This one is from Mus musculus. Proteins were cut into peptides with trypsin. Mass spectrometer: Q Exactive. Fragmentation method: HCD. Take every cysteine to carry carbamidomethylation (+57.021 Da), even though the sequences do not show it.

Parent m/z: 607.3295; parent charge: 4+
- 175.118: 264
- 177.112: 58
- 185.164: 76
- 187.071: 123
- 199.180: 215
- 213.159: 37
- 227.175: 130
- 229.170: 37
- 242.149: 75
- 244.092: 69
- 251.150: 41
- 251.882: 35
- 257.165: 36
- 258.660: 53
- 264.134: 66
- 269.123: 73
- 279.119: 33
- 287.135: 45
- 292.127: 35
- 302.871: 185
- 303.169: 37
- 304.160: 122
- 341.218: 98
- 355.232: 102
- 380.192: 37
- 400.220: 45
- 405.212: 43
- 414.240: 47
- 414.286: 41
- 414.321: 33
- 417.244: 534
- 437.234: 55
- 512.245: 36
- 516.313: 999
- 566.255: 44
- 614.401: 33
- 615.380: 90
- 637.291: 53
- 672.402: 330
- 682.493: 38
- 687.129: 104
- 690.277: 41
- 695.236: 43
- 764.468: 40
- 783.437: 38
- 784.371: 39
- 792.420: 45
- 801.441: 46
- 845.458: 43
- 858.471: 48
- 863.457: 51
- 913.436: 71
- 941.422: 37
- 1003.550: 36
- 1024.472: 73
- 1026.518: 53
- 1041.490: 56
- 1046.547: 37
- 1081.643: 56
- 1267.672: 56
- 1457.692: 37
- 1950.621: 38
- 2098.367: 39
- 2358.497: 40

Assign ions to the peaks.
y1 = 175.118; int VL-CO = 185.164; int AD = 187.071; a2 = 199.180; int VL = 213.159; b2 = 227.175; int LQ = 242.149; int GQ(deam)G = 244.092; int HL = 251.150; y4²⁺ = 258.660; int QY-CO = 264.134; y2-NH3 = 287.135; int QY = 292.127; y2 = 304.160; b3 = 355.232; int LEH = 380.192; y3-NH3 = 400.220; int LQY = 405.212; y3 = 417.244; y4 = 516.313; y5 = 615.380; y6 = 672.402; y7-H2O = 783.437; y7 = 801.441; y8 = 858.471; y10 = 1046.547; b11 = 1267.672

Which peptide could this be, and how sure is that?
LLQYADALEHLLSTGQ(deam)GVVLER - firm, 99%